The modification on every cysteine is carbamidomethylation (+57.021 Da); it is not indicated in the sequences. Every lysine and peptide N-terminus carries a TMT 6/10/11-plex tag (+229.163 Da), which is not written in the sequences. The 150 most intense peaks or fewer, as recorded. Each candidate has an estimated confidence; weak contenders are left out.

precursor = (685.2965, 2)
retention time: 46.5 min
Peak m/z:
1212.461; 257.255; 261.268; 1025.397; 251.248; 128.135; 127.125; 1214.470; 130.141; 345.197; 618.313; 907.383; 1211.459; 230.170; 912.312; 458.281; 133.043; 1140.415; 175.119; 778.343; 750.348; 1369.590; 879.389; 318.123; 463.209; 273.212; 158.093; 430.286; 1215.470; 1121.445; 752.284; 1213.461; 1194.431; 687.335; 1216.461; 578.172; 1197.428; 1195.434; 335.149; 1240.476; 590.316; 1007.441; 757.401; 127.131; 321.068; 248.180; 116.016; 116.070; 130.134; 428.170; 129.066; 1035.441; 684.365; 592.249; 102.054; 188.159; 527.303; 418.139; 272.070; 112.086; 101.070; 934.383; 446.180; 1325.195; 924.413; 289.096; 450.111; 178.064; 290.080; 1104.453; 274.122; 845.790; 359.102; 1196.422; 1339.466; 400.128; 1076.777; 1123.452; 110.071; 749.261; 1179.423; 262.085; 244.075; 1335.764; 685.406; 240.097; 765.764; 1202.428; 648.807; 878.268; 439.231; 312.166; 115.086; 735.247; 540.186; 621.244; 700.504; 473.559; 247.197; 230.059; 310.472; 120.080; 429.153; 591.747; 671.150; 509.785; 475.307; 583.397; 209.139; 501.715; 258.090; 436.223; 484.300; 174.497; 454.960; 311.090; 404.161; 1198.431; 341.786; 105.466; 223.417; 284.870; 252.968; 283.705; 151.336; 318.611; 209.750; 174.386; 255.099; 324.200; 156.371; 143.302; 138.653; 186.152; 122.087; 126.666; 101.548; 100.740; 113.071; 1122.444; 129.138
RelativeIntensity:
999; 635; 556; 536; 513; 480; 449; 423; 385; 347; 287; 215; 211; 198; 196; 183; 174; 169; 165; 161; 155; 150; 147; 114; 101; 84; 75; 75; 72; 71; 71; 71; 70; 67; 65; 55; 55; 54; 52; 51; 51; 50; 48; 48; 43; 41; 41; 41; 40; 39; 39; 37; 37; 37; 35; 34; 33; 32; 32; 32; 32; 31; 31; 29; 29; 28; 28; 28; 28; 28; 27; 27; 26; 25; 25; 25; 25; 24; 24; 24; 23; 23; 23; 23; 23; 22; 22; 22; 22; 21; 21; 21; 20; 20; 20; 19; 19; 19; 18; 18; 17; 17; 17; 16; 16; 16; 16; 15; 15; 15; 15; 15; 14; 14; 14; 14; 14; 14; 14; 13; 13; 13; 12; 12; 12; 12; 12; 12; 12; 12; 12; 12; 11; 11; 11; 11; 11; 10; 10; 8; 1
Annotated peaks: 1025.397 (y7), 128.135 (tag reporter), 127.125 (tag reporter), 130.141 (tag reporter), 345.197 (b1), 618.313 (b3), 907.383 (b5), 230.170 (whole tag), 912.312 (y6), 458.281 (b2), 133.043 (immonium C(cam)), 175.119 (y1), 778.343 (b4), 750.348 (a4), 1369.590 (precursor), 879.389 (a5), 318.123 (y2-NH3), 463.209 (y3), 158.093 (y1-NH3), 430.286 (a2), 752.284 (y5), 578.172 (int. CCEQ), 335.149 (y2), 590.316 (a3), 127.131 (tag reporter), 130.134 (tag reporter), 1035.441 (b6), 592.249 (y4), 102.054 (immonium E), 418.139 (int. CEQ), 112.086 (immonium R-NH3), 101.070 (immonium Q), 446.180 (y3-NH3), 450.111 (int. CCE), 400.128 (int. CEQ-H2O), 129.138 (tag reporter)
Assignment: DICCEQCR
Confidence: firm, 99%
PTMs: only the fixed ones | Chemical formula: C49[13C]4H89N16[15N]O19S3 | Calculated mass: 1368.5787 Da | Precursor error: -0.2 ppm | Matched intensity: 46% | Protein match: Uncharacterized protein (MGAL_10B071617, A0A8B6BS24) | Neutral mass: 1368.578 Da | Residues whose order the peaks leave open: none

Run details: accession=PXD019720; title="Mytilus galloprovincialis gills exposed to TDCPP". Derived from Mytilus galloprovincialis. Sample details: run type: fraction series; material: gills; mixed conditions: control, solvent control (acetone) and TDCPP 10 µg/L at 7 and 28 days; extract: high pH reversed-phase peptide fraction; fraction: fraction 1. The enzyme used for digestion was trypsin. Spectra were acquired on LTQ Orbitrap Elite.